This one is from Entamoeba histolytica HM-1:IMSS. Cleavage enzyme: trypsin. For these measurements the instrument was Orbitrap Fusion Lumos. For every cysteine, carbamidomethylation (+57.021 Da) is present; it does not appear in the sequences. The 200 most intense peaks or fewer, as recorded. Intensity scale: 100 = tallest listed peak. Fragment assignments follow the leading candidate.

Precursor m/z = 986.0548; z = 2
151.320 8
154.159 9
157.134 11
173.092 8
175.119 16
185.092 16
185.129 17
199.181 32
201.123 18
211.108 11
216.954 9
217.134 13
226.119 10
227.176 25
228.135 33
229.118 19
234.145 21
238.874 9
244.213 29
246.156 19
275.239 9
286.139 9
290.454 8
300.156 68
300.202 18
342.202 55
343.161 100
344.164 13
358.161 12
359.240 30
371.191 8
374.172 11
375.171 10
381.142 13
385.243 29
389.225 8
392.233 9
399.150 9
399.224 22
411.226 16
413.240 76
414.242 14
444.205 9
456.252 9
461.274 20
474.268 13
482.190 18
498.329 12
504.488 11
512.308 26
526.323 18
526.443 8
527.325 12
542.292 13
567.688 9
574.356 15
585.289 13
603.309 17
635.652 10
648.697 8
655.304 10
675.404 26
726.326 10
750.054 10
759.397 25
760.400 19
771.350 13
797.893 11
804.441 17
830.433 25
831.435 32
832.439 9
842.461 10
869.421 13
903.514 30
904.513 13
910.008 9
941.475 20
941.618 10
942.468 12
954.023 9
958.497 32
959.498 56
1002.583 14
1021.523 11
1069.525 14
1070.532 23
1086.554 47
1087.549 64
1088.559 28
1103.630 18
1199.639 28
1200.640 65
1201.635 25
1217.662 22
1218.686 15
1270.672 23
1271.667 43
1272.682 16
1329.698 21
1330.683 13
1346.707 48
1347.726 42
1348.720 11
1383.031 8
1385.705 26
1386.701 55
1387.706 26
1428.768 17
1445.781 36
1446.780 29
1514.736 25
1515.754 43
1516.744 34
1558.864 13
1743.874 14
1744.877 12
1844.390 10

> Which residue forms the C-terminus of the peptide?
Lysine, i.e. K.

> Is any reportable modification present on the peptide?
No, none.

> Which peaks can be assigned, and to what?
- 234.15: y(2)+ +SK
- 461.27: y(4)+ +NI
- 574.36: y(5)+ +L
- 675.40: y(6)+ +T
- 804.44: y(7)+ +E
- 903.51: y(8)+ +V
- 1002.58: y(9)+ +V
- 1103.63: y(10)+ +T
- 1217.66: y(11)+ +N
- 1346.71: y(12)+ +E
- 1445.78: y(13)+ +V
- 1558.86: y(14)+ +L
- 227.18: b(2)+ +IL
- 342.20: b(3)+ +D
- 413.24: b(4)+ +A
- 526.32: b(5)+ +L
- 1200.64: y(11)-NH3+
- 1329.70: y(12)-NH3+
- 1428.77: y(13)-NH3+
- 199.18: a(2)+
- 385.24: a(4)+
- 498.33: a(5)+
- 300.16: int(LDA)
- 343.16: int(VEN)
- 399.22: int(DALV)
- 444.21: int(VENT)
- 344.16: int(VEN) iso1
- 414.24: b(4)+ iso1
- 527.33: b(5)+ iso1
- 904.51: y(8)+ iso1
- 1201.64: y(11)-NH3+ iso1
- 1446.78: y(13)+ iso1

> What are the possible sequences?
{"ILDALVENTVVETLNISK": "99%"}